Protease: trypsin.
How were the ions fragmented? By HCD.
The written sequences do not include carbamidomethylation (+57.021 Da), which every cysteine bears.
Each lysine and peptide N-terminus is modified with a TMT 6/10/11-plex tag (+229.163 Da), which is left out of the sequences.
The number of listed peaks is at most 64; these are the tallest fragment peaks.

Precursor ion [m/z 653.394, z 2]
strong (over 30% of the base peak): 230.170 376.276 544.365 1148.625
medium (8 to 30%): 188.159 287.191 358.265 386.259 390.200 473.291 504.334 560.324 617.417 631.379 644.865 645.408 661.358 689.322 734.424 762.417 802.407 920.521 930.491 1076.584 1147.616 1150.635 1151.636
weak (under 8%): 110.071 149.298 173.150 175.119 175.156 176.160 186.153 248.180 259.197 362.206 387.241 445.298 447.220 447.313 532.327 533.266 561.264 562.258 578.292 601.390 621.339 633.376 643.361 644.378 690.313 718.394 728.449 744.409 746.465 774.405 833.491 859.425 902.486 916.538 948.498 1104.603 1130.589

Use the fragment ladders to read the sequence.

Precursor: m/z 653.394; charge: 2+; neutral mass: 1304.773 Da.

Start at 19.018 (water plus a proton) and follow the y series from the C-terminus:
y1 376.276: +357.258 = K(+229.16)
y2 447.313: +71.037 = A
y3 544.365: +97.052 = P
y4 645.408: +101.043 = T
y5 746.465: +101.057 = T
y6 833.491: +87.026 = S
y7 920.521: +87.030 = S
Step from the final y ion to the whole peptide (MH+): 385.26 = possibly R, or G + V, after taking off the terminal +229.16 (order not shown)

b series | from N-terminus | start H+ (1.007):
b1 287.191: +286.184 = G with the terminal +229.16
b2 386.259: +99.068 = V
b3 473.291: +87.032 = S
b4 560.324: +87.033 = S
b6 762.417: +202.093 = possibly A + M, or T + T (order not shown)
Gap between the last b ion and the whole peptide (MH+, less water): 525.35 = a gap, not read here

Peptide: GVSSTTPAK | calculated mass: 1304.771 Da.

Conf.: very high, 99%
Labelled peaks: 230.170 (intact tag); 544.365 (y3); 376.276 (y1); 762.417 (b6); 358.265 (a2); 287.191 (b1); 386.259 (b2); 645.408 (y4); 920.521 (y7); 473.291 (b3); 560.324 (b4); 734.424 (a6); 644.378 (p-H2O++); 447.313 (y2); 744.409 (b6-H2O); 833.491 (y6); 746.465 (y5); 643.361 (b5-H2O); 532.327 (a4); 259.197 (a1); 728.449 (y5-H2O); 445.298 (a3)